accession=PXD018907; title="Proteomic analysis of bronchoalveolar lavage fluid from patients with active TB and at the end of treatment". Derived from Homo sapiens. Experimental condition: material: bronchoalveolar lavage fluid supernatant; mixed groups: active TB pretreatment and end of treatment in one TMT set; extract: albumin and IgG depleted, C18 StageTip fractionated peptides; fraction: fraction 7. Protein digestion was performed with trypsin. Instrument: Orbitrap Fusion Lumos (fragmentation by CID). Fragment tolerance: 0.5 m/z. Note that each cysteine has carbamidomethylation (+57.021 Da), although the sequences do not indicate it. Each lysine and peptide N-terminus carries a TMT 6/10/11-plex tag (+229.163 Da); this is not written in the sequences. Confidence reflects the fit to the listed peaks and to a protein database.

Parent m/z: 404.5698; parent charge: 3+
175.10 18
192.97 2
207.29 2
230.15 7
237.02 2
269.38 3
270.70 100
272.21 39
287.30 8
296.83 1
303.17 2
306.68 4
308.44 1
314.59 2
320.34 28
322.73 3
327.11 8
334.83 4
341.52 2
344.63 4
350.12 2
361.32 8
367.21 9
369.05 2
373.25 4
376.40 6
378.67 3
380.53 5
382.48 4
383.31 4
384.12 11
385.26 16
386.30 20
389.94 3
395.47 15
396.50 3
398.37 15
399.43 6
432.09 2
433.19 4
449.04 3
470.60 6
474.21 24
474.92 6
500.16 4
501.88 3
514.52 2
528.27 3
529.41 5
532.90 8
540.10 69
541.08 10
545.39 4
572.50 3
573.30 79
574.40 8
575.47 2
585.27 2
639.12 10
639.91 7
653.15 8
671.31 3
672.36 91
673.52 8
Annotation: y1 +R at 175.10, y2 +P at 272.21, y4 +HM at 540.10, y4^2 at 270.70, y5 +V at 639.12, y5^2 at 320.34, b2 +ML at 474.21, b3 +V at 573.30, b4 +V at 672.36, y3-H2O at 385.26, y4 M+1 at 541.08, b3 M+1 at 574.40, b4 M+1 at 673.52
Leading candidate: MLVVHMPR, 0.98
Modified residues: only the fixed ones
Elemental formula: C51[13C]4H95N14[15N]O11S2
Explained intensity: 67%
Backbone bonds with an ion: 5 of 7
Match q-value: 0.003
Protein: Antithrombin-III (SERPINC1, P01008)
Organism: Homo sapiens
Precursor neutral mass: 1210.688 Da
Cleavage: one end was not made by the enzyme
Residues the ladder does not order: M1-L2, H5-M6